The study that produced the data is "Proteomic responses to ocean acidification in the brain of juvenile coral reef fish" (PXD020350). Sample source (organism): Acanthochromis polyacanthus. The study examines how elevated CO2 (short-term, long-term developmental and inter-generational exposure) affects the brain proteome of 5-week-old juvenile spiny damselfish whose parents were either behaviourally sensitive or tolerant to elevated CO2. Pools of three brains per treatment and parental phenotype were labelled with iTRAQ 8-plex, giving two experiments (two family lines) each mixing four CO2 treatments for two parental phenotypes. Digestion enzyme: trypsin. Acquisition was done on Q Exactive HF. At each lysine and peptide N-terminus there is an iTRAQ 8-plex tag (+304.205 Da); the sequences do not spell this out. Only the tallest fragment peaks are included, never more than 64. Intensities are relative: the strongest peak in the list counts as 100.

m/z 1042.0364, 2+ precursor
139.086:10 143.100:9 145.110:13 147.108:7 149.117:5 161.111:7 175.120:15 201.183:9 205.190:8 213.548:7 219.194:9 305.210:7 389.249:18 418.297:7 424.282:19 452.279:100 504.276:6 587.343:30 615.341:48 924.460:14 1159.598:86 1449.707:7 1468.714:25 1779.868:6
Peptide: FYPPDPSQLTEDITR
Est. probability: 0.90
PTMs: only the fixed ones
Calculated mass: 2082.0576 Da
Error: +0.3 ppm
Intensity explained: 78%
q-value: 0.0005
Precursor neutral mass: 2082.058 Da
Residues the ladder does not order: P3-D5, P6-E11, I13-T14
Peaks accounted for: [(175.120, "y1"), (305.210, "tag ion"), (389.249, "y3"), (424.282, "a1"), (452.279, "b1"), (504.276, "y4"), (587.343, "a2"), (615.341, "b2"), (924.460, "b5"), (1159.598, "y10"), (1468.714, "y13")]